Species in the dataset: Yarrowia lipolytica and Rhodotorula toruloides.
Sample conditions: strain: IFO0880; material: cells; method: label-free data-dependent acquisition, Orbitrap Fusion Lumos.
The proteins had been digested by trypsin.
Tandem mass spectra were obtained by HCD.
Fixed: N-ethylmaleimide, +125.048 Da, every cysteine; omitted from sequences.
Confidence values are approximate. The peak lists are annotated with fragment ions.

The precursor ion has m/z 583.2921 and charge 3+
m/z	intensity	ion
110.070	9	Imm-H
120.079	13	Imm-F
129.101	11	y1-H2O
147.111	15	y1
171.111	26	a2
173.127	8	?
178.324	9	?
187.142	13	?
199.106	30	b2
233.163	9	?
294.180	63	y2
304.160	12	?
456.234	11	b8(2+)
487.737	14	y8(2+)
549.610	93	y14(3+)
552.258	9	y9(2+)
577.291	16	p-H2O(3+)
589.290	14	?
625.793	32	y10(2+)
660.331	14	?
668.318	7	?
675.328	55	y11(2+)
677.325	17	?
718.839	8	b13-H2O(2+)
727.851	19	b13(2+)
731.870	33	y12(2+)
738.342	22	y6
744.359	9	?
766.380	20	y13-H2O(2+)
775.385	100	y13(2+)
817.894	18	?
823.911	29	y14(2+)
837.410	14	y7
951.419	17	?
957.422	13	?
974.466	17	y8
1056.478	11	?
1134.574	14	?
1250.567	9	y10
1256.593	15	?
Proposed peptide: TPSLVFEHVNNTDFK
Assignment confidence: 99%
Calculated mass: 1746.8577 Da
Precursor mass error: -1.8 ppm
Explained intensity: 77%
Bonds covered: 11 of 14
Observed mass: 1746.854 Da
Order not fixed by the main ion series: N10-D13